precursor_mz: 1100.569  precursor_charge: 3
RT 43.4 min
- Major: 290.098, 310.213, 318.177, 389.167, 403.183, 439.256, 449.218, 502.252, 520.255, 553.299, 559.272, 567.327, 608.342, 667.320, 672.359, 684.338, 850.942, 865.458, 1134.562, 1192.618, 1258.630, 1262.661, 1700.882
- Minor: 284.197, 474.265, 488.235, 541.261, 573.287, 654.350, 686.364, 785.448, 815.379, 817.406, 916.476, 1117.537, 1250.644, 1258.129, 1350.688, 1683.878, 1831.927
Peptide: LSSDVVALMPLVENMPGGGAVKPGDVVFAMNGK (strong, 90%)
PTMs: none | Elemental formula: C145H239N37O44S3 | Precursor neutral mass: 3298.685 Da | Stretches of unproven order: L1-D4, V6-A7, P10-N14, P16-V21, P23-D25, N31-K33
Ions assigned: 284.197 (internal-VAL); 290.098 (internal-SSD); 310.213 (internal-PLV); 318.177 (y3); 389.167 (internal-SSDV); 403.183 (b4); 439.256 (internal-PLVE); 449.218 (y4); 502.252 (b5); 520.255 (y5); 553.299 (internal-PLVEN); 559.272 (y11-NH3^2+); 654.350 (b7-H2O); 667.320 (y6); 672.359 (b7); 684.338 (internal-PLVENM); 785.448 (b8); 850.942 (y18^2+); 865.458 (y8); 916.476 (b9); 1117.537 (y11-NH3); 1134.562 (y11); 1192.618 (y24^2+); 1258.129 (y25^2+); 1258.630 (y25^2+ iso1); 1262.661 (y12); 1700.882 (y18); 1831.927 (y19)

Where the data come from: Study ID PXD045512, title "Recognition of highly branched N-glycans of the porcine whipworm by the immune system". The sample was prepared from Trichuris suis. Protease for the digest: trypsin. What were the spectra measured on? Q Exactive.